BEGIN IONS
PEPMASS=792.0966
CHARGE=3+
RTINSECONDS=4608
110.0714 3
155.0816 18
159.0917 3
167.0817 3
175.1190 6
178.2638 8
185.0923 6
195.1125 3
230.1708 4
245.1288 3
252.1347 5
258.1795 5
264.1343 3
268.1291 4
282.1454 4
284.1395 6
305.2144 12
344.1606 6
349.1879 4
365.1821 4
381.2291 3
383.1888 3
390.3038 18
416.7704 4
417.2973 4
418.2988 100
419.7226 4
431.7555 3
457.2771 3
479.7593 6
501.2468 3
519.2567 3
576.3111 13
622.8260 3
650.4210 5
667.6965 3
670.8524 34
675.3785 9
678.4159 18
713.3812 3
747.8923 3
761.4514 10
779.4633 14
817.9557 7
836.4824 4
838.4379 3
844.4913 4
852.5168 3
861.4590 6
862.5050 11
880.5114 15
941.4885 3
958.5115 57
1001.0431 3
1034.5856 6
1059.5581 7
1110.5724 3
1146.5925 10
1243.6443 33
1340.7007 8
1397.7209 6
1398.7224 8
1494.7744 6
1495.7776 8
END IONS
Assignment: [TMTpro]-LPYTTPGPPSTPWVSNVTR, very strong, 99%
Precursor error: +1.1 ppm; Bonds covered: 14 of 18; Taxon: Mus musculus; Neutral mass: 2373.268 Da; Order taken from the database: P2-Y3, S15-T18
Peak assignments: [(155.08, "internal-PG"), (159.09, "Imm-W"), (167.08, "internal-PS-H2O"), (175.12, "y1"), (185.09, "internal-PS"), (195.11, "internal-PP"), (252.13, "internal-PGP"), (264.13, "internal-PPS-H2O"), (282.15, "internal-PPS"), (284.14, "internal-PW"), (305.21, "whole tag"), (349.19, "internal-PGPP"), (390.30, "a1"), (418.30, "b1"), (479.76, "y8++"), (576.31, "y5"), (650.42, "a3"), (670.85, "y12++"), (675.38, "y6"), (678.42, "b3"), (747.89, "y14++"), (761.45, "b4-H2O"), (779.46, "b4"), (852.52, "a5"), (861.46, "y7"), (862.51, "b5-H2O"), (880.51, "b5"), (941.49, "y8-NH3"), (958.51, "y8"), (1034.59, "b7"), (1059.56, "y9"), (1146.59, "y10"), (1243.64, "y11"), (1340.70, "y12"), (1397.72, "y13"), (1398.72, "y13 M+1"), (1494.77, "y14"), (1495.78, "y14 M+1")]

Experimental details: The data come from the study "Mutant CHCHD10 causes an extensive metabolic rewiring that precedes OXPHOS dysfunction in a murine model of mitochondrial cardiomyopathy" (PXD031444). The sample comes from Mus musculus. The sample: material: heart. The digestion used trypsin. Fragmentation by HCD; spectra measured on Orbitrap Fusion Lumos.